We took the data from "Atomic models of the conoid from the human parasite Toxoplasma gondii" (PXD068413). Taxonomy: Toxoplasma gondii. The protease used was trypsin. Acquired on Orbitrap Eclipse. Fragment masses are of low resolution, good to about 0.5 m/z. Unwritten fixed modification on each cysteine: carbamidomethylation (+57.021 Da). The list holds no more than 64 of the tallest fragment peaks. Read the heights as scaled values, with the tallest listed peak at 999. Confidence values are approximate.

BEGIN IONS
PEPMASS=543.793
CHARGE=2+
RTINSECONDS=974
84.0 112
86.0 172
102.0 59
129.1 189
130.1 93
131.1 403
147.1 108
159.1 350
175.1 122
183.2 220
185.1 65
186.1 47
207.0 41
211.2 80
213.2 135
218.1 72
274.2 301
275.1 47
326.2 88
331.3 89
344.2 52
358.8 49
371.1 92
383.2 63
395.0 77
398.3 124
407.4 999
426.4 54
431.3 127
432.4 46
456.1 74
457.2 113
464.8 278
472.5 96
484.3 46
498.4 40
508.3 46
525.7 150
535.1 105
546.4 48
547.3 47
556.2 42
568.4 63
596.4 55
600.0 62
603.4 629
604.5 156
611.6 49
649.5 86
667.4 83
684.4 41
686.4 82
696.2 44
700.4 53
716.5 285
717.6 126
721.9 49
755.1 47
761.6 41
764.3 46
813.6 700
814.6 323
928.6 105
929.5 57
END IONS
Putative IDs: {"SADPLGDGKVK": 0.99}
PTMs: none
From protein: NADPH--hemoprotein reductase (TGRH88_058030, A0A7J6JSU4)
Location: 63-73
Measured neutral mass: 1085.571 Da
Residues the ladder does not order: S1-A2, G8-V10
Explained peaks: 147.1 (y1 +K); 431.3 (y4 +GKV); 546.4 (y5 +D); 603.4 (y6 +G); 716.5 (y7 +L); 358.8 (y7^2+); 813.6 (y8 +P); 407.4 (y8^2+); 928.6 (y9 +D); 464.8 (y9^2+); 159.1 (b2 +SA); 274.2 (b3 +D); 371.1 (b4 +P); 484.3 (b5 +L); 129.1 (y1-18); 398.3 (y8-18^2+); 131.1 (a2); 535.1 (precursor-18^2+); 86.0 (Imm-L/I); 432.4 (y4 iso1); 604.5 (y6 iso1); 717.6 (y7 iso1); 814.6 (y8 iso1); 929.5 (y9 iso1)